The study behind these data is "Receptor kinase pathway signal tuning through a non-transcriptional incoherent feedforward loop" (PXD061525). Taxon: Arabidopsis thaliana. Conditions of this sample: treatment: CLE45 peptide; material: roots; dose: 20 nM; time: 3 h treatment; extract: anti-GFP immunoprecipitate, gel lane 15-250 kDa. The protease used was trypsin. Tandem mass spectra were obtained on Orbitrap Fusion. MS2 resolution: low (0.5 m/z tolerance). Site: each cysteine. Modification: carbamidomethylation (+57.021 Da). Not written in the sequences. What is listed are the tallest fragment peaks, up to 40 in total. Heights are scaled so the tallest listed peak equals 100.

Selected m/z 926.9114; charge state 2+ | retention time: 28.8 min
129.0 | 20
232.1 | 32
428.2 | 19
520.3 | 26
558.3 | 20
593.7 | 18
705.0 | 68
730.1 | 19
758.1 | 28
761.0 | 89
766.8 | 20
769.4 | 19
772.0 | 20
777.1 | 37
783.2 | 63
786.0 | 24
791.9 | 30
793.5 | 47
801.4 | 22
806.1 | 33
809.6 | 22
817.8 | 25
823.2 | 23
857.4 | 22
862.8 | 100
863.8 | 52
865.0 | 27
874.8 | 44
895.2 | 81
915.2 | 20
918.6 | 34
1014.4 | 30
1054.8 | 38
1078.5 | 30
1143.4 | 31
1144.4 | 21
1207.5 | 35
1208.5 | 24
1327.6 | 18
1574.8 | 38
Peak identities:
* 232.1 = y(2)+
* 558.3 = y(5)-NH3+
* 758.1 = b(7)-NH3+
* 817.8 = y(15)++
* 857.4 = y(8)-NH3+
* 1078.5 = y(10)+
* 1207.5 = y(11)+
* 1208.5 = y(11)+ isotope
Assignment: AM(+15.99)KDAIEGM(+15.99)NGQDLDGR - very likely, 90%
Calculated mass: 1851.8091 Da; Explained intensity: 16%; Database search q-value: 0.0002; Precursor neutral mass: 1851.808 Da